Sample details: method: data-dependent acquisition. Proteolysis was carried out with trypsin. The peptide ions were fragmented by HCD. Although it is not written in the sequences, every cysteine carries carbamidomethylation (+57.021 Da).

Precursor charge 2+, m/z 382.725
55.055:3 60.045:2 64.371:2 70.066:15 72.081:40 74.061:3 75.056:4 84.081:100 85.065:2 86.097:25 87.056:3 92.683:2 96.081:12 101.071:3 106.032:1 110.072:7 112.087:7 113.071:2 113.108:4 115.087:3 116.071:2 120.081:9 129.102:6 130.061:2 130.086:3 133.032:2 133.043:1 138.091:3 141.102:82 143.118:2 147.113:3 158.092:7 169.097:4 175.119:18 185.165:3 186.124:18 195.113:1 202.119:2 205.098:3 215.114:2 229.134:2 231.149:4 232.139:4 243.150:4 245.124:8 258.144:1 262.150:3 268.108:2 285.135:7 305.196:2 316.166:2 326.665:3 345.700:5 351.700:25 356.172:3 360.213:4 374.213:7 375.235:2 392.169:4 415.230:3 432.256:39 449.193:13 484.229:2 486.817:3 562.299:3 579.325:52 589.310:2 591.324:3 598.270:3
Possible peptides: {"GKFGLSR": "very high, 99%"}
Matched intensity: 51% | Backbone bonds with an ion: 5 of 6 | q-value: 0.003 | Cleavage: one end was not made by the enzyme
Annotation:
y1 175.119
y2 262.150
y3 375.235
y4 432.256
y5 579.325
b2 186.124
y1-NH3 158.092
y2-NH3 245.124
y4-NH3 415.230
y5-NH3 562.299
y6-NH3(2+) 345.700
b2-NH3 169.097
b3-NH3 316.166
b5-H2O(2+) 243.150
a3 305.196
parent-NH3(2+) 374.213
internal GLS 258.144
S immonium 60.045
K-NH3 immonium 84.081
L/I immonium 86.097
R-NH3 immonium 112.087
F immonium 120.081